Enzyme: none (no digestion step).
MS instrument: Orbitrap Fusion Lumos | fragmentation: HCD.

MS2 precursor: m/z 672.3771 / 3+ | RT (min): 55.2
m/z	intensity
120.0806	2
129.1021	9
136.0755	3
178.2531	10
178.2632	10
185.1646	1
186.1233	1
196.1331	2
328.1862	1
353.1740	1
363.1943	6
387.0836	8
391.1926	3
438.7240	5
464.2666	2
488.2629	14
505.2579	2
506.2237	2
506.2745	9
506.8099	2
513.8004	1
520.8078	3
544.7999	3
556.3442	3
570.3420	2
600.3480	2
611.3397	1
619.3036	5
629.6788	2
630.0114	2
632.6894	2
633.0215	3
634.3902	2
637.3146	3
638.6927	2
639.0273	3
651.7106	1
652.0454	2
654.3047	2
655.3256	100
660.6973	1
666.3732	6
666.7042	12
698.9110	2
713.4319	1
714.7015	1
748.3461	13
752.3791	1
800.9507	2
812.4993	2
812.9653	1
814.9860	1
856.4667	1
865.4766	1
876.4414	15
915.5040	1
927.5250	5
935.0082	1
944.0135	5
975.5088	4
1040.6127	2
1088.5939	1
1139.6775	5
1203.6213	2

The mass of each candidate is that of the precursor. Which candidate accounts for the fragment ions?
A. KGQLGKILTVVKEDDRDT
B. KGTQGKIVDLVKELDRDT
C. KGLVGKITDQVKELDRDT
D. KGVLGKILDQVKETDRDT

It's B: KGTQGKIVDLVKELDRDT.

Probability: 99%
Marked peaks: 391.1926: y(3), 506.2237: y(4), 619.3036: y(5), 748.3461: y(6), 876.4414: y(7), 438.7240: y(7)++, 975.5088: y(8), 488.2629: y(8)++, 1088.5939: y(9), 544.7999: y(9)++, 1203.6213: y(10), 800.9507: y(14)++, 915.5040: y(16)++, 944.0135: y(17)++, 629.6788: y(17)+++, 186.1233: b(2), 600.3480: b(6), 713.4319: b(7), 812.4993: b(8), 927.5250: b(9), 464.2666: b(9)++, 1040.6127: b(10), 520.8078: b(10)++, 1139.6775: b(11), 570.3420: b(11)++, 634.3902: b(12)++, 698.9110: b(13)++, 812.9653: b(15)++, 856.4667: y(15)-NH3++, 935.0082: y(17)-H2O++, 666.3732: prec-H2O+++, 666.7042: prec-NH3+++, 328.1862: IVD internal, 630.0114: y(17)+++ iso1